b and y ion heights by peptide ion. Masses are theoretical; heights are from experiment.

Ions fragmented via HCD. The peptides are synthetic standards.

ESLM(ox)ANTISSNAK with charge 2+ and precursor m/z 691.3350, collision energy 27
147.113 258 y1
217.082 163 b2
218.150 124 y2
330.166 104 b3
332.193 112 y3
419.225 221 y4
477.201 125 b4
506.257 787 y5
526.756 243 y10(2+)
583.298 361 y11(2+)
619.341 363 y6
626.814 86 y12(2+)
720.389 429 y7
834.432 690 y8
905.469 999 y9
1052.504 434 y10

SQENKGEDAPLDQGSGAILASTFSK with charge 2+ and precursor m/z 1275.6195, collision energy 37
147.113 267 y1
216.098 999 b2
234.145 986 y2
345.140 381 b3
381.213 535 y3
459.183 240 b4
482.261 501 y4
569.293 857 y5
640.330 656 y6
644.300 182 b6
753.414 476 y7
773.342 222 b7
866.498 174 y8
888.369 317 b8
959.406 343 b9
994.557 140 y10
1138.610 210 y12
1284.570 167 b12
1381.696 150 y14
1591.833 177 y16

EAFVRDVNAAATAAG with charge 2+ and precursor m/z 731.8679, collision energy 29
147.076 162 y2
201.087 116 b2
218.114 130 y3
319.161 107 y4
348.155 56 b3
390.198 39 y5
409.214 8 b7(2+)
447.224 20 b4
461.235 13 y6
466.235 214 b8(2+)
501.754 999 b9(2+)
537.272 959 b10(2+)
572.791 348 b11(2+)
603.325 39 b5
623.315 362 b12(2+)
658.833 68 b13(2+)
694.352 36 b14(2+)
718.352 35 b6
817.420 108 b7
931.463 142 b8
1002.500 306 b9
1016.512 45 y11
1073.537 340 b10
1115.580 14 y12
1144.575 352 b11
1245.622 108 b12
1316.659 29 b13

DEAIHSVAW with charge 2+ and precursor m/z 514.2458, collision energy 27
205.097 999 y1
245.077 293 b2
276.134 460 y2
316.114 105 b3
327.148 14 b6(2+)
375.203 2 y3
376.682 14 b7(2+)
392.211 7 y7(2+)
412.201 10 b8(2+)
429.198 21 b4
462.235 7 y4
566.257 158 b5
599.294 77 y5
653.289 199 b6
712.378 55 y6
752.357 240 b7
783.415 170 y7
823.394 732 b8
912.457 3 y8

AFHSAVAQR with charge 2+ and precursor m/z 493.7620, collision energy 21
175.119 24 y1
219.113 24 b2
303.178 12 y2
356.172 215 b3
374.215 60 y3
384.709 999 y7(2+)
443.204 77 b4
458.243 94 y8(2+)
473.283 69 y4
514.241 33 b5
544.320 110 y5
613.309 39 b6
631.352 370 y6
684.346 11 b7
768.411 86 y7
812.405 11 b8

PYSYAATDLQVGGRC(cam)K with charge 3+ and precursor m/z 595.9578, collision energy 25
147.113 27 y1
261.123 215 b2
307.143 9 y2
338.682 33 y6(2+)
348.155 81 b3
402.711 19 y7(2+)
459.253 76 y8(2+)
511.219 26 b4
516.766 20 y9(2+)
520.266 23 y4
567.290 58 y10(2+)
577.287 186 y5
582.256 56 b5
602.809 129 y11(2+)
638.327 183 y12(2+)
653.293 36 b6
676.356 111 y6
719.859 191 y13(2+)
763.375 999 y14(2+)
804.414 52 y7
844.907 324 y15(2+)
869.368 79 b8
917.499 24 y8
1032.526 20 y9
1110.510 25 b10

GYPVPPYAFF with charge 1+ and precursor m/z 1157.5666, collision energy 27
166.086 2 y1
221.092 2 b2
313.155 6 y2
318.145 56 b3
417.213 11 b4
514.266 14 b5
611.319 5 b6
644.308 22 y5
741.361 999 y6
774.382 20 b7
840.429 4 y7
845.419 50 b8
937.482 53 y8
992.488 27 b9
1100.545 3 y9

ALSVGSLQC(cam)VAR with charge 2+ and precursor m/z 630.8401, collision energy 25
175.119 104 y1
185.128 371 b2
246.156 82 y2
272.160 273 b3
371.229 68 b4
417.219 48 y7(2+)
445.729 88 y8(2+)
495.263 207 y9(2+)
505.255 154 y4
538.779 299 y10(2+)
633.314 233 y5
746.398 213 y6
833.430 439 y7
890.451 999 y8
989.520 212 y9
1076.552 348 y10